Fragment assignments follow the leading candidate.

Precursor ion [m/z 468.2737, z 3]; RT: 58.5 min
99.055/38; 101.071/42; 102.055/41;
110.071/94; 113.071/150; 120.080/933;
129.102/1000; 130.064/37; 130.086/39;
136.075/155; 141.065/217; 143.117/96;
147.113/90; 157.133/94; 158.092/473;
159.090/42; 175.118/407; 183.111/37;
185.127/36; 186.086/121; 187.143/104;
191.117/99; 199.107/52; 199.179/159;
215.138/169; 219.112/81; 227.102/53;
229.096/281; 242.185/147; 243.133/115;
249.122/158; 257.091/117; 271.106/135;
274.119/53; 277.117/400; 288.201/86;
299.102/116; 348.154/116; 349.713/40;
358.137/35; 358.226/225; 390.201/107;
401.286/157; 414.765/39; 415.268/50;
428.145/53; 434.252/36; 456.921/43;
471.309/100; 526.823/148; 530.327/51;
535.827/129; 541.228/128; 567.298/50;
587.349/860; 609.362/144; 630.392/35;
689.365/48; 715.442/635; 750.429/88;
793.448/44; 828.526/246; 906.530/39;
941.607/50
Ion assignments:
102.055  Imm-E
120.080  Imm-F
158.092  a2
175.118  y1
186.086  b2
191.117  internal AF-CO
215.138  internal EL-CO
219.112  internal AF
242.185  internal IK
243.133  internal EL
249.122  internal FE-CO
277.117  internal FE
288.201  y2
348.154  internal AFE
349.713  y6-NH3^2
358.226  y6^2
390.201  internal FEL
401.286  y3
414.765  y7^2
471.309  y8^2
526.823  y9-H2O^2
530.327  y4
535.827  y9^2
587.349  y5
609.362  y10^2
715.442  y6
828.526  y7
941.607  y8
Candidates, best first:
1. NAFELIKGELLR, almost certain, 99%
Theoretical neutral mass: 1401.7980 Da
Precursor error: +0.9 ppm
Cleavages seen: 10 of 11
Protein match: Translocator of the inner chloroplast envelope membrane 110k (Tic110, B7GEF3)
Position in protein: 1084-1095
Organism: Phaeodactylum tricornutum
Measured neutral mass: 1401.799 Da
Residues whose order the peaks leave open: N1-A2

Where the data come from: The sample is from Phaeodactylum tricornutum. The sample: material: cells. Protein digestion was performed with trypsin. Run on Q Exactive Plus.